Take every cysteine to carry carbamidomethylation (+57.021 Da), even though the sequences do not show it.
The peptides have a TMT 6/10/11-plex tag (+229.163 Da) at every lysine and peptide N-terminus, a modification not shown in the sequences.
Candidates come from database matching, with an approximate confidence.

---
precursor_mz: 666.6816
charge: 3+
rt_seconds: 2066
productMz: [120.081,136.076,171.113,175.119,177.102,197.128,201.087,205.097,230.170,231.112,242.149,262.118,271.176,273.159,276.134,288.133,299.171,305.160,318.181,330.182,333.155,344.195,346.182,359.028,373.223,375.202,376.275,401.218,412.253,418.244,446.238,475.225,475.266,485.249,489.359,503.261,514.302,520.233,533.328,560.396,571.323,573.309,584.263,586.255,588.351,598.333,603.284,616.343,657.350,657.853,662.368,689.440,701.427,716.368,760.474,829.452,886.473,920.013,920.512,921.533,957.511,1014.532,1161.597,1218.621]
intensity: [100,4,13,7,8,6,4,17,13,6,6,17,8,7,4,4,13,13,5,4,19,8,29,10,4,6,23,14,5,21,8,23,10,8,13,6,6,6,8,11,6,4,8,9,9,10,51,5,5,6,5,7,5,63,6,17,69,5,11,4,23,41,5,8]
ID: GFVEM[Oxidation]DDAGAAEAIK
Posterior probability: 0.90
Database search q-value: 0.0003; Specificity: one end was not made by the enzyme
Peak identities: 120.081 = F immonium, 230.170 = intact tag, 376.275 = y1, 489.359 = y2, 533.328 = b3, 560.396 = y3, 662.368 = b4, 689.440 = y4, 760.474 = y5

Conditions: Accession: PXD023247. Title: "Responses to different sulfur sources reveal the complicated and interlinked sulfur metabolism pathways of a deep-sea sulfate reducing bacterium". The sample comes from Oceanidesulfovibrio marinus. Peptides were produced with trypsin as the protease. Fragmentation by HCD; spectra measured on Q Exactive Plus.